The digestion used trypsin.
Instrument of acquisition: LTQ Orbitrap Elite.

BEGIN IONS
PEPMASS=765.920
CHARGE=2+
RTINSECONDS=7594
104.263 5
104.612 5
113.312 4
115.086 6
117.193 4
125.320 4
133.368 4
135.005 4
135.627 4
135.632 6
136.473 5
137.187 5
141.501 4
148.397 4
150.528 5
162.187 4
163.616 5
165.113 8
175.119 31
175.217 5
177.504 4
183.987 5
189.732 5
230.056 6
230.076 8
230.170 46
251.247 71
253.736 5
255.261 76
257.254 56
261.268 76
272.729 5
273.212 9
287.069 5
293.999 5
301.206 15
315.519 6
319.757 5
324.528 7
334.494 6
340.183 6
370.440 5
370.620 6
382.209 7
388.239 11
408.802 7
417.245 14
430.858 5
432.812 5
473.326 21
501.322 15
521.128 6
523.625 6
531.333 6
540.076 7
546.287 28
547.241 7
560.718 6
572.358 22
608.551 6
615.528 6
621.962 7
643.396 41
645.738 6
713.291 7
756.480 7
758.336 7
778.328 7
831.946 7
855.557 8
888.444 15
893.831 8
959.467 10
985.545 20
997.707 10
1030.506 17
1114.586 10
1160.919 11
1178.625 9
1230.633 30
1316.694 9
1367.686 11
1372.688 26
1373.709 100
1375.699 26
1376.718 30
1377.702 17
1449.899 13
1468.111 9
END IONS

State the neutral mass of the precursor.
First m/z − 1.00728, then × 2: 1529.825 Da.

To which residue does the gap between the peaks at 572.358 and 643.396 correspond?
A residue mass of 71.037, that of alanine (A), matches the observed gap of 71.038.

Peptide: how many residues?
It has 12 residues.

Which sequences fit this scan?
(+229.16)-ASIAALNDELER - 99%

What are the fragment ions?
whole tag at 230.17, b5 at 643.40, y1 at 175.12, y11 at 1230.63, y4 at 546.29, b4 at 572.36, a3 at 473.33, b8 at 985.55, y9 at 1030.51, b1 at 301.21, y7 at 888.44, b3 at 501.32, y3 at 417.25, b2 at 388.24, b9 at 1114.59, y8 at 959.47, a1 at 273.21, b6 at 756.48, y6-NH3 at 758.34